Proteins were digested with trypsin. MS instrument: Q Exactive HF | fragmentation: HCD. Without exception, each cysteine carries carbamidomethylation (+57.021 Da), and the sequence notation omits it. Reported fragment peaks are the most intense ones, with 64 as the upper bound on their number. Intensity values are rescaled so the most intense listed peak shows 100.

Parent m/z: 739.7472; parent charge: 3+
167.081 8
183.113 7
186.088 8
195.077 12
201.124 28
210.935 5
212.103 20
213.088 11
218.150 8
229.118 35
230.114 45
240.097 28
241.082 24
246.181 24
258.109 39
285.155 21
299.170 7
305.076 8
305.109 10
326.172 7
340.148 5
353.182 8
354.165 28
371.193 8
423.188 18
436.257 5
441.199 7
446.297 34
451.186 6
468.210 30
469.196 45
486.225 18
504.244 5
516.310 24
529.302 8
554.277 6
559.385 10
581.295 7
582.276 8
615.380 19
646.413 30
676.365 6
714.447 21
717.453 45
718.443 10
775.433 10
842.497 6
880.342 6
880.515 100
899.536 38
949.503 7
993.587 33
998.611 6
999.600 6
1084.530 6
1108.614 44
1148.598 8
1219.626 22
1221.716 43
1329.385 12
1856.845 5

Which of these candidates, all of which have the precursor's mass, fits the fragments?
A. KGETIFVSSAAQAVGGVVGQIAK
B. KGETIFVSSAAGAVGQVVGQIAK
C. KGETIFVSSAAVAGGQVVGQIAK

B
Matched fragment ions of the b and y series: 10 for A, 13 for B and 10 for C.

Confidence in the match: 99%
Fragment ions: 899.54 -> y9; 201.12 -> y2-NH3; 516.31 -> y5; 1219.63 -> b13; 714.45 -> y7; 615.38 -> y6; 775.43 -> b7; 218.15 -> y2; 1148.60 -> b12; 529.30 -> b5; 949.50 -> b9; 998.61 -> y10; 676.37 -> b6; 842.50 -> y8